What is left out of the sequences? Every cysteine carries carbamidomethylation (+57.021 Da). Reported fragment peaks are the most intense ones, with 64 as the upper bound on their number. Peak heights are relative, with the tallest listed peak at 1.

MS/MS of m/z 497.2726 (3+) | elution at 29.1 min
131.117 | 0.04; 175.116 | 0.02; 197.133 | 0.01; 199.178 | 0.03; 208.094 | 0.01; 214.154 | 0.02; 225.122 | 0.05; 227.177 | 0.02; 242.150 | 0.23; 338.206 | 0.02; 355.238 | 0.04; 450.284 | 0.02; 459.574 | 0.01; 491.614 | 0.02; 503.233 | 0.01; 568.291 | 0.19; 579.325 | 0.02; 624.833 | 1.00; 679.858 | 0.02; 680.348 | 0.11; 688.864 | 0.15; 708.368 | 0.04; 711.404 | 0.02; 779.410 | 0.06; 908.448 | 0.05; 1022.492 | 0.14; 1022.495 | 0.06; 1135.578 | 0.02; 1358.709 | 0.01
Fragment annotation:
y1	175.116
y3	450.284
y4	579.325
y5	708.368
y6	779.410
y7	908.448
y8	1022.492
y9	1135.578
y9^2	568.291
y10^2	624.833
y11^2	688.864
y11^3	459.574
b2	242.150
b3	355.238
b6	711.404
y8-17^2	503.233
y11-18	1358.709
y11-18^2	679.858
y11-17^2	680.348
b2-17	225.122
b3-17	338.206
a2	214.154
internal II	227.177
Shortlist:
  IQIINEAEEFKR	confident, 99%
Modifications: none
Formula: C66H108N18O21
Precursor mass error: +1.6 ppm
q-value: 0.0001

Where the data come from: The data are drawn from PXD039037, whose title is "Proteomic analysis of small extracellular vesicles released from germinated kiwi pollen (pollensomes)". The sample analysed here came from Actinidia chinensis. Recorded for this sample: material: extracellular vesicles from pollen; treatment: germinated pollen; medium: germination medium (10% sucrose, boric acid, calcium nitrate). Protease: trypsin. Acquisition instrument: TripleTOF 6600.